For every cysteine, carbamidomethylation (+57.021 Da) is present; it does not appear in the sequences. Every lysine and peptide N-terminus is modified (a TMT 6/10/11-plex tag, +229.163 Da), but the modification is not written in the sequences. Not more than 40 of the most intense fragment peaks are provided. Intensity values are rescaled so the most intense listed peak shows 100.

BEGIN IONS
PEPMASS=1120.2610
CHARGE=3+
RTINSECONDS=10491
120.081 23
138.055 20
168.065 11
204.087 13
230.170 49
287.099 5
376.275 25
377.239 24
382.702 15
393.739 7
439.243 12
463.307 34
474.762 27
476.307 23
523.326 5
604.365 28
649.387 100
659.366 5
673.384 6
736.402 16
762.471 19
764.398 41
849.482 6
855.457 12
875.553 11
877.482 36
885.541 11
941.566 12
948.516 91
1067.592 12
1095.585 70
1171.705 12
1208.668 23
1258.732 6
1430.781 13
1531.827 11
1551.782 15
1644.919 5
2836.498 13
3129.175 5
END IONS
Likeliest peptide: FVQCLAFLGNGDVLTGDSGGVM[Oxidation]LIWSK
P(correct): 99%
Runners-up: none
PTMs: oxidation on M22
Molecular formula: C146[13C]8H242N34[15N]2O43S2
Calculated mass: 3357.7507 Da
Cleavages seen: 14 of 26
Protein: Echinoderm microtubule-associated protein-like 4 (EML4, Q9HC35)
Position in protein: 458-484
Protein's organism: Homo sapiens
Measured neutral mass: 3357.761 Da
Fragment matches:
* 376.28 = y1
* 463.31 = y2
* 649.39 = y3
* 762.47 = y4
* 875.55 = y5
* 377.24 = b1
* 476.31 = b2
* 604.37 = b3
* 764.40 = b4
* 877.48 = b5
* 948.52 = b6
* 1095.59 = b7
* 1208.67 = b8
* 1551.78 = b12
* 1171.71 = y9-CH4SO
* 1258.73 = y10-CH4SO
* 1430.78 = y12-CH4SO
* 1531.83 = y13-CH4SO
* 1644.92 = y14-CH4SO
* 736.40 = a4
* 849.48 = a5
* 1067.59 = a7
* 287.10 = internal NGD
* 120.08 = immonium F
* 230.17 = tag ion

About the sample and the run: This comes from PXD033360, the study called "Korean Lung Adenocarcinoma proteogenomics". This one is from Homo sapiens. Recorded for this sample: material: lung tissue; clinical group: never-smoker lung adenocarcinoma without EGFR or ALK alteration; extract: tryptic peptides, high-pH reversed-phase fraction, global proteome; fraction: 3. Proteins were digested with trypsin. These are HCD spectra acquired on Q Exactive.